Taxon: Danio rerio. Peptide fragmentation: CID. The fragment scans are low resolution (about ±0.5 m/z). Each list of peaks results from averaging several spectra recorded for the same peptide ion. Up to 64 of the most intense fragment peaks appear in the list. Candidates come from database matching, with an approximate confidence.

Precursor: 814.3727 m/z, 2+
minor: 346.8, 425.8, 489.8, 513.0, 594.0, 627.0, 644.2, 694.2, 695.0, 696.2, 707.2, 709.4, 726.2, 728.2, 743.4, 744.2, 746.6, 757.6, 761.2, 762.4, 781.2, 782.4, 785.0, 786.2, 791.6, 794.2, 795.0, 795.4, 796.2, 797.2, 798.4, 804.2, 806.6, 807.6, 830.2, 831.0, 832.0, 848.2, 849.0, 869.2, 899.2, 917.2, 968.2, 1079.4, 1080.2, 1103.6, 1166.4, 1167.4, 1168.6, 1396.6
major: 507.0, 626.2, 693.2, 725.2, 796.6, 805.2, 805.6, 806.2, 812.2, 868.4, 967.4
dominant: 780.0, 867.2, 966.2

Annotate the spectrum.
507.0	y(4)
693.2	y(5)
780.0	y(6)
867.2	y(7)
966.2	y(8)
1079.4	y(9)
1166.4	y(10)
761.2	b(8)
848.2	b(9)
644.2	b(7)-18
830.2	b(9)-18
917.2	b(10)-18
805.2	p-18(2+)
694.2	y(5) M+1
1167.4	y(10) M+1

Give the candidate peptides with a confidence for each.
SSSSLSIVSSWC[Carbamidomethyl]DGR [confident, 99%]

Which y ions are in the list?
y4, y5, y6, y7, y8, y9 and y10.

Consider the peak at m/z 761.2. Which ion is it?
Ion b(8) is the peak at m/z 761.2: the first 8 residues (SSSSLSIV), charge 1+.

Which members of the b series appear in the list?
b8 and b9.